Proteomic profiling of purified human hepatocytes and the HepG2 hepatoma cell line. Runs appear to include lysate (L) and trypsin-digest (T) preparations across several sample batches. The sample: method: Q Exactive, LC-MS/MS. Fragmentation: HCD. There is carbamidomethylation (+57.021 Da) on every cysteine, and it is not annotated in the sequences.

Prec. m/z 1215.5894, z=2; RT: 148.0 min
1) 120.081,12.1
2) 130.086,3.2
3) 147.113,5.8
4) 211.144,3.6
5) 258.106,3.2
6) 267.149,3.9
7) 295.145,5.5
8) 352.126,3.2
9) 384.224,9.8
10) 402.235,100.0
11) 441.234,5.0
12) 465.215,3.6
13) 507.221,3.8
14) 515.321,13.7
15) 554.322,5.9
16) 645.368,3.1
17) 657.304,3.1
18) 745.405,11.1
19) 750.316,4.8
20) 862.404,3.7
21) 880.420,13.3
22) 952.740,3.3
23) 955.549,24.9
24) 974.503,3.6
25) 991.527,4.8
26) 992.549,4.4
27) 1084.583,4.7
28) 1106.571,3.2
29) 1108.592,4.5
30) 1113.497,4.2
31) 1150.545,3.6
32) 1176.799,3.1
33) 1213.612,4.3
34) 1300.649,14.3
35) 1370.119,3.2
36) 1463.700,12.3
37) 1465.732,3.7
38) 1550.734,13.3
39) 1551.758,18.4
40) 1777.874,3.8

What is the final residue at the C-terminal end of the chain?
The residue is lysine (K).

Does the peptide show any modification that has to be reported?
No, none to report.

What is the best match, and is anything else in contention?
FFTEQNLSYSEEPITEIPGTK [confident, 99%]

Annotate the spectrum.
147.113 y1+ | 402.235 y4+ | 515.321 y5+ | 745.405 y7+ | 955.549 y9+ | 1084.583 y10+ | 1213.612 y11+ | 1300.649 y12+ | 1463.700 y13+ | 1550.734 y14+ | 1777.874 y16+ | 295.145 b2+ | 880.420 b7+ | 130.086 y1-NH3+ | 384.224 y4-H2O+ | 507.221 b4-H2O+ | 750.316 b6-NH3+ | 862.404 b7-H2O+ | 1113.497 b9-NH3+ | 267.149 a2+ | 211.144 internal PI | 258.106 internal EQ | 441.234 internal EPIT | 120.081 F immonium

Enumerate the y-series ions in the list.
y1, y4, y5, y7, y9, y10, y11, y12, y13, y14 and y16.

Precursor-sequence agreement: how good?
Theory gives m/z 1215.5892; the error is then +0.2 ppm.

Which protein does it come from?
Thiopurine S-methyltransferase (TPMT, P51580), residues 99 to 119.

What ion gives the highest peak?
The peak at m/z 402.235 is y4+: the last 4 residues (PGTK), charge 1+.